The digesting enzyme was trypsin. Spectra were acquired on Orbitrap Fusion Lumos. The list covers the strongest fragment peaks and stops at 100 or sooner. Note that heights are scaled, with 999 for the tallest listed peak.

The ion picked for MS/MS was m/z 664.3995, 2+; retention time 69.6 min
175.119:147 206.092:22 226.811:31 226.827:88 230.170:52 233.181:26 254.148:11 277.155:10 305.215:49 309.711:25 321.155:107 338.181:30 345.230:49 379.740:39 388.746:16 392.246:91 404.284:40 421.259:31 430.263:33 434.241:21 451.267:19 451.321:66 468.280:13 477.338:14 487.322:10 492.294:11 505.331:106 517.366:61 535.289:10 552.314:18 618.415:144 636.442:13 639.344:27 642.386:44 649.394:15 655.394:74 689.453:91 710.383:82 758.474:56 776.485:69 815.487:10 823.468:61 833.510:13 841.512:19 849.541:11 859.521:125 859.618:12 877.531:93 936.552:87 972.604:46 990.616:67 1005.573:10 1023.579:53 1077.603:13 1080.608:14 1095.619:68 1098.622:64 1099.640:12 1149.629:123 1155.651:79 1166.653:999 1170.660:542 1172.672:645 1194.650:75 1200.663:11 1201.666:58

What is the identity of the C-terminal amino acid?
Arginine, R.

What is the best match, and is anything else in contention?
(+304.21)-SLIASTLYR
Assignment confidence: 0.99

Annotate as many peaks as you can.
175.12 is y1, 338.18 is y2, 451.27 is y3, 552.31 is y4, 639.34 is y5, 710.38 is y6, 823.47 is y7, 936.55 is y8, 392.25 is b1, 505.33 is b2, 618.42 is b3, 689.45 is b4, 776.49 is b5, 877.53 is b6, 990.62 is b7, 321.16 is y2-NH3, 434.24 is y3-NH3, 535.29 is y4-NH3, 487.32 is b2-H2O, 758.47 is b5-H2O, 859.52 is b6-H2O, 972.60 is b7-H2O, 477.34 is a2, 849.54 is a6, 655.39 is parent-H2O++, 305.22 is whole tag

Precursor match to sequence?
The deviation from the calculated m/z of 664.3989 is +0.9 ppm.

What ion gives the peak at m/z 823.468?
The m/z 823.468 peak is y7, meaning the last 7 residues (IASTLYR), charge 1+.